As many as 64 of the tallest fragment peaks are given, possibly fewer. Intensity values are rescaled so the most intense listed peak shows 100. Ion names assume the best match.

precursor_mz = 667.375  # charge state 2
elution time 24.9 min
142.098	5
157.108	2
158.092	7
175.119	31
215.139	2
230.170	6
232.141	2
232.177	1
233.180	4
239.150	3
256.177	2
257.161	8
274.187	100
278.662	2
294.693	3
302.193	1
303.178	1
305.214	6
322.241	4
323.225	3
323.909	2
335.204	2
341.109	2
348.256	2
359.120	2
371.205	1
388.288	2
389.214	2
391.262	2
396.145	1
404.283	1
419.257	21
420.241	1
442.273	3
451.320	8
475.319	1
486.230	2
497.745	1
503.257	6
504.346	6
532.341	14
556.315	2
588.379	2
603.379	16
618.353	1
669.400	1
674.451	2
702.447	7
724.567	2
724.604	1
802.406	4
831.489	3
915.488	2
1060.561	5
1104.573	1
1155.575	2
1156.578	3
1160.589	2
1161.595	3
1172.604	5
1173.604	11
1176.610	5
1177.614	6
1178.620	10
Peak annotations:
mz,ion
175.12,y1
274.19,y2
389.21,y3
503.26,y4
802.41,y7
915.49,y8
419.26,b1
532.34,b2
603.38,b3
702.45,b4
831.49,b5
1060.56,b7
157.11,y1-18
158.09,y1-17
256.18,y2-18
257.16,y2-17
371.21,y3-18
486.23,y4-17
391.26,a1
504.35,a2
674.45,a4
341.11,internal END-18
359.12,internal END
305.21,cleaved tag
Sequence: (+304.21)-NIAVENDVR - 99%
Modifications: a TMTpro tag on the N-terminus
Elemental formula: C50[13C]7H97N15[15N]2O19
Explained intensity: 68%
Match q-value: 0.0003
Source protein: Ashwin (Q5RJT0)
Protein's organism: Rattus norvegicus
Measured neutral mass: 1332.735 Da
Order not fixed by the main ion series: none

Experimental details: The sample material stems from Rattus norvegicus. Conditions of this sample: material: whole brain. Enzyme used for proteolysis: trypsin. Peptides were fragmented with HCD and the spectra were recorded on Orbitrap Fusion.